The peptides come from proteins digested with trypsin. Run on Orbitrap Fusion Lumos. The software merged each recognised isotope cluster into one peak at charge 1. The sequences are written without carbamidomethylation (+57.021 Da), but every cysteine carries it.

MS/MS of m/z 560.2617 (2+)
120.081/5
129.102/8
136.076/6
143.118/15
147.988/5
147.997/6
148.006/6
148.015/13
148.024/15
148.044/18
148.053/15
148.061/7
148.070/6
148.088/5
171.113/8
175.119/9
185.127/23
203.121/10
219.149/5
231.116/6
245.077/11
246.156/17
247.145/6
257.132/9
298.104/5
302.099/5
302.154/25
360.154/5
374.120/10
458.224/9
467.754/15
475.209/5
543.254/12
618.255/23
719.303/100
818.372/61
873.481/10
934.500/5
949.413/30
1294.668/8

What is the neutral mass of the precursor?
1118.509 Da [(m/z − 1.00728) × 2].

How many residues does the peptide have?
The peptide has 10 residues.

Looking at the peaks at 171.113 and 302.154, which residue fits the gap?
Gap of 131.041 observed, consistent with residue mass 131.040 for methionine (M).

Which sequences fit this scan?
{"GLMVTCGTDR[Label:13C(6)15N(4)]": "very strong"}

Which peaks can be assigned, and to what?
y6 = 719.303, y7 = 818.372, y8 = 949.413, b3 = 302.154, y1 = 185.127, y5 = 618.255, a2 = 143.118, internal MV-CO = 203.121, y4 = 458.224, b2 = 171.113, internal MV = 231.116, y8^2 = 475.209, y6^2 = 360.154

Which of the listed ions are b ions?
b2 and b3.

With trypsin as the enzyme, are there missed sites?
None present.